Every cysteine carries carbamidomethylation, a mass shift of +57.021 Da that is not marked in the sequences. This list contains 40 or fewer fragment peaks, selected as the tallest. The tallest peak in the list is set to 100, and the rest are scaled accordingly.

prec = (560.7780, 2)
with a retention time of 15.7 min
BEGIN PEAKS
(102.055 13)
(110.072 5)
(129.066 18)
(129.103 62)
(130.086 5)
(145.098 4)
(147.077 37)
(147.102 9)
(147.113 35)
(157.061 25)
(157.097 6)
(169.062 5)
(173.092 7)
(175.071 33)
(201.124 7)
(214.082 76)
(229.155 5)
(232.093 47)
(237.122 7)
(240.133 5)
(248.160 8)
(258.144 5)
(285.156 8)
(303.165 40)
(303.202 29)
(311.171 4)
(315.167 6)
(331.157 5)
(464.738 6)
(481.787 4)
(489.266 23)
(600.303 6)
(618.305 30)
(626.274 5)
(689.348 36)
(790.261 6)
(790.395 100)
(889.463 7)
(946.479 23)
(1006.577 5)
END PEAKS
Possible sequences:
1. SSGVTAEGEGVK - secure, 99%
Calculated mass: 1119.5408 Da | Matched intensity: 88%
Fragment ions:
102.055: imm. E
129.103: y1-H2O
130.086: y1-NH3
145.098: int TA-CO
147.077: a2
147.113: y1
157.061: b2-H2O
157.097: int GV
173.092: int TA
175.071: b2
201.124: int VT
214.082: b3-H2O
229.155: y2-NH3
232.093: b3
240.133: int GVT-H2O
258.144: int GVT
303.165: a4
303.202: y3
331.157: b4
464.738: y10-H2O^2
489.266: y5
600.303: y6-H2O
618.305: y6
689.348: y7
790.395: y8
889.463: y9
946.479: y10

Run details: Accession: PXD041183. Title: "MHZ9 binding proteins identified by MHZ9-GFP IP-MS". Sample from Oryza sativa. The sample: material: etiolated seedlings; treatment: ethylene; dose: 10 μL/L; time: 8 h ethylene, 2-day-old seedlings; extract: GFP-Trap immunoprecipitation. Digestion protease: trypsin. What were the spectra measured on? Q Exactive.